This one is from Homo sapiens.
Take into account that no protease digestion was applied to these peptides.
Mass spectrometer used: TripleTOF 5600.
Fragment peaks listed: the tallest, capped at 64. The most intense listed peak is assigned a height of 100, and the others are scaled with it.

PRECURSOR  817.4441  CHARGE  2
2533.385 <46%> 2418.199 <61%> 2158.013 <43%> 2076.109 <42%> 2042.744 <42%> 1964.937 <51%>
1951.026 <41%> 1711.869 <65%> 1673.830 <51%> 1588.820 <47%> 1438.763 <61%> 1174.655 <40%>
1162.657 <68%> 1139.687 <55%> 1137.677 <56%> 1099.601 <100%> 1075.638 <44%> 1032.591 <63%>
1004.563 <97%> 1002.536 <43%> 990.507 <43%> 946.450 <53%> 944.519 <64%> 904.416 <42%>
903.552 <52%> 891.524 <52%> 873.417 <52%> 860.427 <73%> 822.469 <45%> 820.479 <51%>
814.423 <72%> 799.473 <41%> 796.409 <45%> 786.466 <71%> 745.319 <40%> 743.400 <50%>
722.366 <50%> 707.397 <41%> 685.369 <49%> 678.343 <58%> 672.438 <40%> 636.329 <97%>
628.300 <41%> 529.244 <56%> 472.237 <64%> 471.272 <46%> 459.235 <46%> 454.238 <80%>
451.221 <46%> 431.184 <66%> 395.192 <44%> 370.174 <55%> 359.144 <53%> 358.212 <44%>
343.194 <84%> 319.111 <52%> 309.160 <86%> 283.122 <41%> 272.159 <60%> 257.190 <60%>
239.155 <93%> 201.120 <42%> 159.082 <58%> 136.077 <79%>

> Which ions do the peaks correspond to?
y6	636.329
y7 +A	707.397
y8 +I	820.479
y9 +A	891.524
y10 +I	1004.563
y11 +A	1075.638
y12 +S	1162.657
b2 +TG	159.082
b4 +AL	343.194
b5 +E	472.237
b8 +SAI	743.400
b9 +A	814.423
b12 +IAT	1099.601
y2-H2O	201.120
b5-H2O	454.238
b9-H2O	796.409
int(SAI)	272.159
int(ATGK)	358.212

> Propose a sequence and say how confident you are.
TGALESAIAIATGKMLS (confidence 0.98)